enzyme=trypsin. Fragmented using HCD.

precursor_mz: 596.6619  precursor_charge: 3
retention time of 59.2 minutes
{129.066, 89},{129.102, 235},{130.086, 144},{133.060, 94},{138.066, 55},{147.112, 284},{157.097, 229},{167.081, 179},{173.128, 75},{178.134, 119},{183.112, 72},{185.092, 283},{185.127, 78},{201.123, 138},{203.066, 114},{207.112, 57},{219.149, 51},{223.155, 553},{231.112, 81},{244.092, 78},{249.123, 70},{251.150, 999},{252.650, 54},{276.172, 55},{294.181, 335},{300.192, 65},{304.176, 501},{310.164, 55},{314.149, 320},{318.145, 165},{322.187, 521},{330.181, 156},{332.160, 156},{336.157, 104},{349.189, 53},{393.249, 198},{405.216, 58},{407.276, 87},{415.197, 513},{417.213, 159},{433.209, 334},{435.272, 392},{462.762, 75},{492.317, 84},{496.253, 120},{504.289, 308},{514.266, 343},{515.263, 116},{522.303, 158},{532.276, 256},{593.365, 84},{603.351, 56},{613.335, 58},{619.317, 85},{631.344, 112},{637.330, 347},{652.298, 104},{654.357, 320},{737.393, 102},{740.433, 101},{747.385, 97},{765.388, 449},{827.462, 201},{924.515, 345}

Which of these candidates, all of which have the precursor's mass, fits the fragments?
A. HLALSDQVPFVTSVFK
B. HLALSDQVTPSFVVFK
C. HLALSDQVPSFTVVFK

The peptide is HLALSDQVPSFTVVFK (C). Ion matches (b and y): 12 for A, 12 for B and 15 for C.

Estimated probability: 0.99
Labelled peaks:
| m/z | ion |
|---|---|
| 251.150 | b2 |
| 223.155 | a2 |
| 322.187 | b3 |
| 304.176 | b3-H2O |
| 765.388 | b7 |
| 435.272 | b4 |
| 637.330 | b6 |
| 924.515 | y8 |
| 294.181 | y2 |
| 433.209 | internal-PSFT |
| 314.149 | internal-PSF-H2O |
| 504.289 | b5-H2O |
| 147.112 | y1 |
| 185.092 | internal-PS |
| 532.276 | internal-PSFTV |
| 129.102 | y1-H2O |
| 157.097 | internal-PS-CO |
| 827.462 | y7 |
| 393.249 | y3 |
| 167.081 | internal-PS-H2O |
| 318.145 | internal-SFT-H2O |
| 522.303 | b5 |
| 332.160 | internal-PSF |
| 130.086 | y1-NH3 |
| 201.123 | internal-LS |
| 203.066 | internal-SD |
| 631.344 | internal-PSFTVV |
| 336.157 | internal-SFT |
| 737.393 | a7 |
| 740.433 | y6 |
| 407.276 | a4 |
| 619.317 | b6-H2O |
| 593.365 | y5 |
| 492.317 | y4 |
| 231.112 | internal-FT-H2O |
| 185.127 | internal-LA |
| 244.092 | internal-DQ |
| 173.128 | internal-LS-CO |
| 462.762 | y8²⁺ |
| 183.112 | internal-LS-H2O |
| 249.123 | internal-FT |
| 300.192 | internal-TVV |
| 310.164 | b6-H2O²⁺ |
| 276.172 | y2-H2O |
| 252.650 | b5-H2O²⁺ |